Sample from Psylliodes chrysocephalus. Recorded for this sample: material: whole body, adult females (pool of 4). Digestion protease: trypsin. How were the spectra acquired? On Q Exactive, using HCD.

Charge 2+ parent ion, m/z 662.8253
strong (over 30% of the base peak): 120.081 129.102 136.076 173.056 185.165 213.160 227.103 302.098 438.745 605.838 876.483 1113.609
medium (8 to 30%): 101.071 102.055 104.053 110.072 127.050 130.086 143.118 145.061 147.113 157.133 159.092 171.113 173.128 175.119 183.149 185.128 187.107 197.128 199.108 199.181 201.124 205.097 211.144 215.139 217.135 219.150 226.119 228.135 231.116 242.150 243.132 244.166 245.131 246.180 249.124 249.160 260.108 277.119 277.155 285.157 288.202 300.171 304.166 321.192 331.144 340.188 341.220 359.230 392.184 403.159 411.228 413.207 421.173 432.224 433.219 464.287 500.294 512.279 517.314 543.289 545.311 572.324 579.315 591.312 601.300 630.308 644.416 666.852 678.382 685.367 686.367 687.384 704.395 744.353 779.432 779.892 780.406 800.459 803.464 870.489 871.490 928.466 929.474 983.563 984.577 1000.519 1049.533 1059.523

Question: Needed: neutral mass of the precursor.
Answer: The value is 1323.636 Da, the product of (m/z − 1.00728) and 2.

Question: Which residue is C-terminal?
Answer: Lysine, written K.

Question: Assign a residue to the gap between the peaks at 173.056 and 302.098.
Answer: The observed gap, 129.042, agrees with the residue mass of glutamate (E), 129.043.

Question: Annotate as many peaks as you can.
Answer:
102.055 imm E
120.081 imm F
129.102 y_1-H2O
130.086 y_1-NH3
145.061 a_2
147.113 y_1
173.056 b_2
246.180 y_2
302.098 b_3
438.745 y_8^2
464.287 y_4
512.279 y_9^2
579.315 y_5
678.382 y_6
779.432 y_7
876.483 y_8

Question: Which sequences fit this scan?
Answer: GDEFPTVDAFVK
Confidence: confident
Other possibilities: n/a
Probably co-isolated: YLDMVISESLR/2 at m/z 663.34, with y_1 175.119, b_2 277.155, y_2 288.202, b_3 392.184, y_5 591.312, y_6 704.395, y_7 803.464, y_9 1049.533